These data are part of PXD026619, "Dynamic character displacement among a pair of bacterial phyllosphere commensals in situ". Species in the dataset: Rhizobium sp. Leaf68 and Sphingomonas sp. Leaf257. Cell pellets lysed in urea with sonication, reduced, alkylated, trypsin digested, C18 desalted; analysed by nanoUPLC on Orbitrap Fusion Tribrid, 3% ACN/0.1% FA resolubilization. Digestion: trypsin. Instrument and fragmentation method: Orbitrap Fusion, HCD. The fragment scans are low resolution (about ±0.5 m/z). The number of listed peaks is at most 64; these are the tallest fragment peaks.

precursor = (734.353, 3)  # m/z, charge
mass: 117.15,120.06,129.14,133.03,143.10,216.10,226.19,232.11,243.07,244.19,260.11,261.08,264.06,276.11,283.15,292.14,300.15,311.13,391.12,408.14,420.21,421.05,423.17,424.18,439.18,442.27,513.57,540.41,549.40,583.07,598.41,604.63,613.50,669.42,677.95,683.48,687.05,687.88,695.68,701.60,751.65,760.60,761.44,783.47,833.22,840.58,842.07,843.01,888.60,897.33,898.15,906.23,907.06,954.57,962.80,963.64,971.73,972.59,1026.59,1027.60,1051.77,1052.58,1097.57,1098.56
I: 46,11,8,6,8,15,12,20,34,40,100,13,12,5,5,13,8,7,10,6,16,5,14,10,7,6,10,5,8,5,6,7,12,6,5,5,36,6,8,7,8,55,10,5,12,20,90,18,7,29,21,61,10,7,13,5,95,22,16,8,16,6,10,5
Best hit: VC[+57.0215]MQYFFQAWGNRAPTPK
Confidence in the match: near certain, 99%
PTMs: carbamidomethylation on C2; Elemental formula: C101H145N27O25S2; Share of listed intensity explained: 61%; Cleavages seen: 14 of 17; Order not fixed by the main ion series: R13-A14, P15-T16, P17-K18
Identified fragments: 260.11 (b2) | 971.73 (y16^2) | 842.07 (y14^2) | 906.23 (y15^2) | 760.60 (y13^2) | 244.19 (y2) | 687.05 (y12^2) | 232.11 (a2) | 840.58 (y8) | 1026.59 (y9) | 1051.77 (y17^2) | 226.19 (y2-18) | 613.50 (y11^2) | 120.06 (immonium F) | 1097.57 (y10) | 391.12 (b3) | 513.57 (y5 or y9^2) | 751.65 (y13-18^2) | 129.14 (y1-18) | 1027.60 (y9 isotope) | 549.40 (y10^2) | 669.42 (y6) | 442.27 (y4) | 677.95 (y12-18^2) | 1098.56 (y10 isotope) | 783.47 (y7) | 540.41 (y10-18^2)